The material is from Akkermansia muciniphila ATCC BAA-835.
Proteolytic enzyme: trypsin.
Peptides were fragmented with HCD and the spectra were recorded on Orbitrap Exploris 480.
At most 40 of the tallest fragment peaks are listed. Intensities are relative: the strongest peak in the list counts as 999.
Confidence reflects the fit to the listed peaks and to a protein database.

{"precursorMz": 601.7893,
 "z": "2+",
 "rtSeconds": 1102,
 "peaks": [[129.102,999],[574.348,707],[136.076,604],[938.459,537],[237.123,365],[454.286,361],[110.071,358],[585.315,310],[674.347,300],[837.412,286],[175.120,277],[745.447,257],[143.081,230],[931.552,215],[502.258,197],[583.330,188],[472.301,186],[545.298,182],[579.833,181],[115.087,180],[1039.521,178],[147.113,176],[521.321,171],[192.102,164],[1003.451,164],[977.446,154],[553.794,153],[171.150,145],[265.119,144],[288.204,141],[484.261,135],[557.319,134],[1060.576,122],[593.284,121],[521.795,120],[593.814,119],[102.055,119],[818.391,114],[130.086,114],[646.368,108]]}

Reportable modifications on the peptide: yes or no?
No modification to report.

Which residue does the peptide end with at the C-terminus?
That is arginine (R).

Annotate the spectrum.
175.120 -> y1+, 674.347 -> y5+, 837.412 -> y6+, 938.459 -> y7+, 265.119 -> b2+, 237.123 -> a2+, 102.055 -> immonium E, 136.076 -> immonium Y

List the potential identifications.
YTTYEQIER (prob. 0.99)

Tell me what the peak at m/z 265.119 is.
m/z 265.119 represents b2+, namely the first 2 residues (YT), charge 1+.

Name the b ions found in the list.
b2.